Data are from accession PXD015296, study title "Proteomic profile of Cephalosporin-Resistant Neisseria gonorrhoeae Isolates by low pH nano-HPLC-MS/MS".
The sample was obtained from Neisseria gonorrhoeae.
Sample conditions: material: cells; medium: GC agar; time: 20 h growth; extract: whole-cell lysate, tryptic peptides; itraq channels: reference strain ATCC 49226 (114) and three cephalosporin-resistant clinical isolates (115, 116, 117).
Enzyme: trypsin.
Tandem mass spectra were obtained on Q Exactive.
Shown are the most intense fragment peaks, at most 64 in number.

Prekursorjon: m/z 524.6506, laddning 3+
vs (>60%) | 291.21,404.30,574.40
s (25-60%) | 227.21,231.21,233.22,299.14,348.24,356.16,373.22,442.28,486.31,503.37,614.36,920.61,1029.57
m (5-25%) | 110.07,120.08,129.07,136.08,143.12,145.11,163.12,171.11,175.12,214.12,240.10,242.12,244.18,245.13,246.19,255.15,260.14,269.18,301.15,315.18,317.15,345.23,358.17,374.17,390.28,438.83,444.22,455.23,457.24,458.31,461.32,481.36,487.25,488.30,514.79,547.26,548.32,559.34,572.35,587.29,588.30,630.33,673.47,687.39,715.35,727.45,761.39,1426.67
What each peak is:
y1 +K(itraq4): 291.21
y2 +G: 348.24
y3 +L: 461.32
b1 +(itraq4)-D: 260.14
b2 +L: 373.22
b3 +I: 486.31
b4 +Q: 614.36
b5 +I: 727.45
y4-17: 572.35
a2: 345.23
a3: 458.31
cleaved tag: 145.11
Likeliest peptide: (itraq4)-DLIQIQQQLGK(itraq4) 0.99
Chemical formula: C64[13C]6H122N18[15N]2O20 | Monoisotopic mass: 1570.9286 Da | Intensity explained: 26% | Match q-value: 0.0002 | Order not shown by the fragments: none